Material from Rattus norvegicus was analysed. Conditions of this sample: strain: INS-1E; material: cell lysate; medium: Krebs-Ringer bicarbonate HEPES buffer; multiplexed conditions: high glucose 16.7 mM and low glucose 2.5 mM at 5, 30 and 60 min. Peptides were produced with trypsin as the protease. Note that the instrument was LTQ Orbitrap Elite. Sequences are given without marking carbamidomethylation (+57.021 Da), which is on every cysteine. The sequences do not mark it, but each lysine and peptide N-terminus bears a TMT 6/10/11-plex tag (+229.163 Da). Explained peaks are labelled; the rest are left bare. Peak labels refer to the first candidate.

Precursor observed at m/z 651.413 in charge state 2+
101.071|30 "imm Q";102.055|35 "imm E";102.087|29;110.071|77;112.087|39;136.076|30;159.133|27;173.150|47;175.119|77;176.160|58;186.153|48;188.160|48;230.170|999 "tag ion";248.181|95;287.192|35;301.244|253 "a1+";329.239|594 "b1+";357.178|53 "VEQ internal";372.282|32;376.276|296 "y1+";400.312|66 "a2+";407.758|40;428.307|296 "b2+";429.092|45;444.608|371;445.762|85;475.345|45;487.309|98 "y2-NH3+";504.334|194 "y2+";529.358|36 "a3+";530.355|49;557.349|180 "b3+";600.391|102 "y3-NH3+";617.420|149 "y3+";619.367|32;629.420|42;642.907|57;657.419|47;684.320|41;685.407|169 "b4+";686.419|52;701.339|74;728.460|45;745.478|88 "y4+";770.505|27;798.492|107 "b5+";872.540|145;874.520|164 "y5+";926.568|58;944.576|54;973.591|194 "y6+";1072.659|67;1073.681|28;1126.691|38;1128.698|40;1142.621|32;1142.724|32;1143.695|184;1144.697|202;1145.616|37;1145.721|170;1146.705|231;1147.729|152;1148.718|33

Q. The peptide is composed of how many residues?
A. 7 amino acid residues.

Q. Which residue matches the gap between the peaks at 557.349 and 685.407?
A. Here the gap is 128.058, a match for glutamine (Q) with its residue mass of 128.059.

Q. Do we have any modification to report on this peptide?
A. No, none to report.

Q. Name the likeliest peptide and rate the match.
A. VVEQLQK (prob. 99%)

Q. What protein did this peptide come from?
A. DNA polymerase beta (Polb, P06766), residues 214 to 220.

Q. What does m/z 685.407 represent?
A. m/z 685.407: b4+, the first 4 residues (VVEQ), charge 1+.